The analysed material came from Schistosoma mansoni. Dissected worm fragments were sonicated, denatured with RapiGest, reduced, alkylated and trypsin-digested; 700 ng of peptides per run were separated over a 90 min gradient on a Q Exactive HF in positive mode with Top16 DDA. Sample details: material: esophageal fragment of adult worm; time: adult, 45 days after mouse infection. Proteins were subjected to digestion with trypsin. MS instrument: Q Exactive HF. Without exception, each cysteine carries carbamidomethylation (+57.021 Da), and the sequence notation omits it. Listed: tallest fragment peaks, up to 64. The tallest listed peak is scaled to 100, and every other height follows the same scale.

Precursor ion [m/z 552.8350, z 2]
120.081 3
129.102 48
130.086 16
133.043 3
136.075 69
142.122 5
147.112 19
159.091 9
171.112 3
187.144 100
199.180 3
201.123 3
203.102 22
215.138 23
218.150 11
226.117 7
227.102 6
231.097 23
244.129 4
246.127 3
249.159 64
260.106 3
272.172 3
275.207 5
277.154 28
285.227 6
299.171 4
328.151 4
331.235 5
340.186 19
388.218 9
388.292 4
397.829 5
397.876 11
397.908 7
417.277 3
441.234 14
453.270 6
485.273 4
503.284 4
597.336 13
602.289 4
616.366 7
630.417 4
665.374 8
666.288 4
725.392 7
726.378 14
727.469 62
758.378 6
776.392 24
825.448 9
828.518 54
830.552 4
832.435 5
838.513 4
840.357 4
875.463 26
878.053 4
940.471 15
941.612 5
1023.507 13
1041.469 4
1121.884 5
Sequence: YLTPEIIKK
Est. probability: 99%
Modifications: none
Formula: C53H89N11O14
Monoisotopic mass: 1103.6590 Da
Intensity explained: 46%
Bonds covered: 6 of 8
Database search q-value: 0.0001
Neutral mass: 1103.655 Da
Order not shown by the fragments: Y1-L2, E5-I6
Annotation: 129.102 (y1-H2O), 130.086 (y1-NH3), 136.075 (Imm-Y), 147.112 (y1), 249.159 (a2), 275.207 (y2), 277.154 (b2), 328.151 (int TPE), 340.186 (int PEI), 388.292 (y3), 441.234 (int LTPE), 453.270 (int PEII), 630.417 (y5), 727.469 (y6), 828.518 (y7)
Likely interfering peptide: TILDKM[Oxidation]DVEHEIAK [z=3] - 215.138 (b2), 218.150 (y2), 331.235 (y3), 597.336 (y5), 726.378 (y6), 825.448 (y7), 940.471 (y8)